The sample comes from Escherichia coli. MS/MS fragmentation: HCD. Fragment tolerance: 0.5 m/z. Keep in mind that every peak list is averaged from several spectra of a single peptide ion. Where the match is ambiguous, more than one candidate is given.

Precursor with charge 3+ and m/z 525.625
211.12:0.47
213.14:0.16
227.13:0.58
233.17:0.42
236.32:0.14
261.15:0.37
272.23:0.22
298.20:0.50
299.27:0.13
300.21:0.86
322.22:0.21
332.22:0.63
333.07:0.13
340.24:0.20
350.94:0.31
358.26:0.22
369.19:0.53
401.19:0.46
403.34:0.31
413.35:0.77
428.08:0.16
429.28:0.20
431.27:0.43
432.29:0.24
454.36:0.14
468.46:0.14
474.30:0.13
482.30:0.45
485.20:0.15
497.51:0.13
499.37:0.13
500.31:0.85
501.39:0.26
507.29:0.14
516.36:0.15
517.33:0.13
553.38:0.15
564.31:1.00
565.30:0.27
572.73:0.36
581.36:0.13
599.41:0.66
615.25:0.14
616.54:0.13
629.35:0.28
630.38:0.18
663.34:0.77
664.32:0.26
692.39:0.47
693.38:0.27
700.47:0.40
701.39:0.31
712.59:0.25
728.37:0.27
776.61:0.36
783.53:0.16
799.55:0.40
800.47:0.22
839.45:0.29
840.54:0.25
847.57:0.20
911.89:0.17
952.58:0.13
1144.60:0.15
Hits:
1. FLAVPAEAL(+6)VYTM(ox)K, 90%
Modifications: a heavy SILAC label on L9 and oxidation on M13; Formula: C68[13C]6H117N15O20S; Matched intensity: 27%; Bond coverage: 6 of 13; Protein: Glycine--tRNA ligase beta subunit (glyS, P00961)
Fragment assignments: a2 233.17 | b2 261.15 | b3 332.22 | b4 431.27 | b10-H2O^2 or a5 500.31 | y10^2 572.73 | b6-H2O 581.36 | b6 599.41 | b7 728.37 | y6 776.61 | b8 799.55 | b8 M+1 800.47 | y7 847.57 | y10 1144.60